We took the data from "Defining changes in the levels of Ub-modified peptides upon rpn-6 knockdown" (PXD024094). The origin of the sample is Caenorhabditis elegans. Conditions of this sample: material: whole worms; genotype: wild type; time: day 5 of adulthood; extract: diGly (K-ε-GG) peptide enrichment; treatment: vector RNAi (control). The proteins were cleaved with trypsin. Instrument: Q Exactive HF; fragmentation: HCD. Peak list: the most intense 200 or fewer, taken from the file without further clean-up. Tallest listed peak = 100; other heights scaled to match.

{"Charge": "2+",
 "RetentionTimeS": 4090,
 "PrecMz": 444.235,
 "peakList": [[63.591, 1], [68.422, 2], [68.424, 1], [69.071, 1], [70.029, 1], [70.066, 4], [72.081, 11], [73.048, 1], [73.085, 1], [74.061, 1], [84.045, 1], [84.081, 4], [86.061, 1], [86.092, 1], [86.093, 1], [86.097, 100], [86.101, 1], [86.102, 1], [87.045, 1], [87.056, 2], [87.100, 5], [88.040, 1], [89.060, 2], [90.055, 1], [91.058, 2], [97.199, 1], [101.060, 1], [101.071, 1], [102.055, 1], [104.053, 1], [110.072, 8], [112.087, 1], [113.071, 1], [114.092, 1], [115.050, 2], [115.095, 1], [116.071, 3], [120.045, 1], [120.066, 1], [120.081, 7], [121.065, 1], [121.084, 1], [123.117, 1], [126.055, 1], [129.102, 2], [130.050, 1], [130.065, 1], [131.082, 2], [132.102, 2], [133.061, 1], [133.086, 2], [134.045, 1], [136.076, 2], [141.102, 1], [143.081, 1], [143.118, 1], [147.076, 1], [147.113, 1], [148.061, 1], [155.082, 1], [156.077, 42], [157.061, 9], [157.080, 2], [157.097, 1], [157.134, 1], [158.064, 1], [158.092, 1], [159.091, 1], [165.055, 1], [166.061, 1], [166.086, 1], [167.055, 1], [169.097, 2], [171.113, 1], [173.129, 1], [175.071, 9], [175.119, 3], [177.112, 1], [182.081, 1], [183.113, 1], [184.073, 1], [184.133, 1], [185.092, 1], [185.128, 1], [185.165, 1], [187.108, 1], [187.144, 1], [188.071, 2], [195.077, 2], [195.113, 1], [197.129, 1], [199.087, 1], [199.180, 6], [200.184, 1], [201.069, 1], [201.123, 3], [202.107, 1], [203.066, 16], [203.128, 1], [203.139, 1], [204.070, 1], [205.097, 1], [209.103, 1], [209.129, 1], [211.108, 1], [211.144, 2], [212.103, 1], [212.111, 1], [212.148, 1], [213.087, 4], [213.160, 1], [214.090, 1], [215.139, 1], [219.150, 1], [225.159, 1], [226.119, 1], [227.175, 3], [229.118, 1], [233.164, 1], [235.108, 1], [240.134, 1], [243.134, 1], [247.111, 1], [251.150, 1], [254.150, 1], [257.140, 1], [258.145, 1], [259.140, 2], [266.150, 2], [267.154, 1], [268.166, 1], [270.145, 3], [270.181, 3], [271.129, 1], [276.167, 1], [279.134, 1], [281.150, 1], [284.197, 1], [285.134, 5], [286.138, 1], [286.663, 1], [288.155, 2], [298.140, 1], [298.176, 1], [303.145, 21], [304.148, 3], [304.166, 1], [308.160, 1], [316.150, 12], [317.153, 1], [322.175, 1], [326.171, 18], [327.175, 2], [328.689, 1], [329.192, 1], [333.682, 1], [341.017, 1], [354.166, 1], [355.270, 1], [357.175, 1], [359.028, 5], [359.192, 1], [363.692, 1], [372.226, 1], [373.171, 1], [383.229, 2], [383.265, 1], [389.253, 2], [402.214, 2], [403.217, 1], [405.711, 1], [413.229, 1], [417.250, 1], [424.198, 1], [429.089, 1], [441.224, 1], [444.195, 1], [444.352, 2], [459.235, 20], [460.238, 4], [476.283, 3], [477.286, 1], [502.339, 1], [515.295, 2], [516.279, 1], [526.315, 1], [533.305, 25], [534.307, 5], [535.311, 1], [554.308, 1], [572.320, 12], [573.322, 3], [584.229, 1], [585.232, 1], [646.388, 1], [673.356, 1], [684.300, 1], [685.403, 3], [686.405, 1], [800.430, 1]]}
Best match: SDLLGVFH
Estimated confidence: 0.99
Lower-ranked matches: nothing close
Elemental formula: C41H62N10O12; Calculated mass: 886.4549 Da; Intensity explained: 61%; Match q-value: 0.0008; Precursor neutral mass: 886.455 Da; Specificity: one end was not made by the enzyme; Order taken from the database: none
Identified fragments:
- 72.081: Imm-V
- 73.085: Imm-V iso1
- 86.097: Imm-L/I
- 88.040: Imm-D
- 110.072: Imm-H
- 120.081: Imm-F
- 121.084: Imm-F iso1
- 129.102: internal GV-CO
- 143.118: internal LG-CO
- 156.077: y1
- 157.080: y1 iso1
- 157.097: internal GV
- 171.113: internal LG
- 175.071: a2
- 199.180: internal LL-CO
- 200.184: internal LL-CO iso1
- 201.123: internal DL-CO
- 203.066: b2
- 204.070: b2 iso1
- 227.175: internal LL
- 229.118: internal DL
- 270.181: internal LGV
- 284.197: internal LLG
- 285.134: y2-H2O
- 286.138: y2-H2O iso1
- 286.663: y5++
- 288.155: a3
- 298.140: b3-H2O
- 303.145: y2
- 304.148: y2 iso1
- 304.166: internal GVF
- 316.150: b3
- 317.153: b3 iso1
- 383.265: internal LLGV
- 402.214: y3
- 403.217: y3 iso1
- 417.250: internal LGVF
- 441.224: y4-H2O
- 459.235: y4
- 460.238: y4 iso1
- 572.320: y5
- 573.322: y5 iso1
- 685.403: y6
- 686.405: y6 iso1
- 800.430: y7